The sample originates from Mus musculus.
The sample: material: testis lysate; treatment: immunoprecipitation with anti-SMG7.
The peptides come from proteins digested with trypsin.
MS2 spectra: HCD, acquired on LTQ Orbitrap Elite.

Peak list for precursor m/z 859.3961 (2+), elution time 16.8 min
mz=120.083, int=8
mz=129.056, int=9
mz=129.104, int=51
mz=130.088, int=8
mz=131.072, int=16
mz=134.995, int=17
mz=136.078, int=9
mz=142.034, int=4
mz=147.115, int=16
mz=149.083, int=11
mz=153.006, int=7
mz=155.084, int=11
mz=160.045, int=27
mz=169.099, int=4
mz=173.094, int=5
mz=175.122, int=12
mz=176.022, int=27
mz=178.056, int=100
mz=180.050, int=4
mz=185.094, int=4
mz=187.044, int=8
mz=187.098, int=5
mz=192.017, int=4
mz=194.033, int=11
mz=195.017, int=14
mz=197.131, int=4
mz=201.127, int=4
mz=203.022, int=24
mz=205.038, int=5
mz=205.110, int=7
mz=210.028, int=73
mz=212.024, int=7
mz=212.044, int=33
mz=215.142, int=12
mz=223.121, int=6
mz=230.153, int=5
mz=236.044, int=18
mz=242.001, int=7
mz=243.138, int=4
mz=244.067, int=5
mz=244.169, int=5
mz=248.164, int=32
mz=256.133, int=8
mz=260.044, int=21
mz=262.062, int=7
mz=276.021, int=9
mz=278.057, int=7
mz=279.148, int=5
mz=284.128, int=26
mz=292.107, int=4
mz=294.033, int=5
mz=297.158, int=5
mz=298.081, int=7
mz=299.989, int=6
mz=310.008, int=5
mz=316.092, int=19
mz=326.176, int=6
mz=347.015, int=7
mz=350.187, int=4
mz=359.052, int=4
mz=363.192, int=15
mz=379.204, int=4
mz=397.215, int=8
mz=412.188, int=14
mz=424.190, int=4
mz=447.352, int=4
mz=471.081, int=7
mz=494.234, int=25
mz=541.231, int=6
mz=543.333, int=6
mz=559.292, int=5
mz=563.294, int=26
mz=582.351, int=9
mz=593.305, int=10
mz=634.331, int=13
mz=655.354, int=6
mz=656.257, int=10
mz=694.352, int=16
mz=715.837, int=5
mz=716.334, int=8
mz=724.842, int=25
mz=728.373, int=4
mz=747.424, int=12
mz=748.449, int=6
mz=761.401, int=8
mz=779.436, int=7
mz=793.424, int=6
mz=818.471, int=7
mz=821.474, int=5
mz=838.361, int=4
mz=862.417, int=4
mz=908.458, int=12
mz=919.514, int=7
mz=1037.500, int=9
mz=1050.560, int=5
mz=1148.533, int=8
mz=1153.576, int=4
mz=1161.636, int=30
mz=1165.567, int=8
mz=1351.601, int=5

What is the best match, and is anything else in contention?
[Gln->pyro-Glu]-QASPGEQEDVTVMDTK (90%)

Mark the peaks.
129.104 [y1-18] | 130.088 [y1-17] | 147.115 [y1] | 155.084 [a2] | 230.153 [y2-18] | 248.164 [y2] | 363.192 [y3] | 424.190 [b5] | 494.234 [y4] | 593.305 [y5] | 694.352 [y6] | 715.837 [y13-18^2] | 716.334 [y13-17^2] | 724.842 [y13^2] | 793.424 [y7] | 908.458 [y8] | 1037.500 [y9] | 1148.533 [y10-17]

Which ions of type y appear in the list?
y1, y2, y3, y4, y5, y6, y7, y8, y9 and y13.

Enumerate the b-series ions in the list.
b5.